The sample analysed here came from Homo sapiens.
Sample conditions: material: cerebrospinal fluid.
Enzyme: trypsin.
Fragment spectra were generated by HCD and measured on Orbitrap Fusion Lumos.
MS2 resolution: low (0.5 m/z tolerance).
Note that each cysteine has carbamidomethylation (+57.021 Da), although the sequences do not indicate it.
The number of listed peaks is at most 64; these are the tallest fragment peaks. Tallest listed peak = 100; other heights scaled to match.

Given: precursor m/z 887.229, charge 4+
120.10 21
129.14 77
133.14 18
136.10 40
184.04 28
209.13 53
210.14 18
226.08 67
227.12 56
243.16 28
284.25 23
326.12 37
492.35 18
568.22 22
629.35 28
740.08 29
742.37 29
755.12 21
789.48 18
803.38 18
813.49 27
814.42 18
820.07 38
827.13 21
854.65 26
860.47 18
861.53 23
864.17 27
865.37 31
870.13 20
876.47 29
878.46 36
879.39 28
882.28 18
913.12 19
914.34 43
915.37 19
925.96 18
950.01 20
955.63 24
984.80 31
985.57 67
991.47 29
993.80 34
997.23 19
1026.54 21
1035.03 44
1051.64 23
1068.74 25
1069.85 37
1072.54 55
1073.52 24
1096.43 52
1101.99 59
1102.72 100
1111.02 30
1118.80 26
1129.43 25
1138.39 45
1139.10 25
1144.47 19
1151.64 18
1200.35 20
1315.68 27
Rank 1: NKPEVLEVTLNRPFLFAVYDQSATALHFLGR
Certainty: very high, 99%
Formula: C164H253N43O45
Share of listed intensity explained: 47%
Protein match: Angiotensinogen (AGT, P01019)
Species: Homo sapiens
Order not shown by the fragments: N1-K2, E4-V5, L6-E7, V8-L15, F16-A17, F28-R31
Peak assignments: 120.10 immonium F, 136.10 immonium Y, 226.08 b2-NH3+ or b4-H2O++, 243.16 b2+, 492.35 y4+, 568.22 b5+, 629.35 y5+, 740.08 y13++, 742.37 y6+, 789.48 y14++, 813.49 y7+, 814.42 y7+ iso1, 854.65 b22+++, 876.47 b15++, 878.46 b23+++, 913.12 y24+++, 914.34 y8+, 915.37 y8+ iso1, 950.01 b16++ or y25-H2O+++, 984.80 b17++, 985.57 y9+, 993.80 y26+++, 1035.03 b18++, 1069.85 y28+++, 1072.54 y10+, 1073.52 y10+ iso1, 1101.99 y29+++, 1200.35 y11+, 1315.68 y12+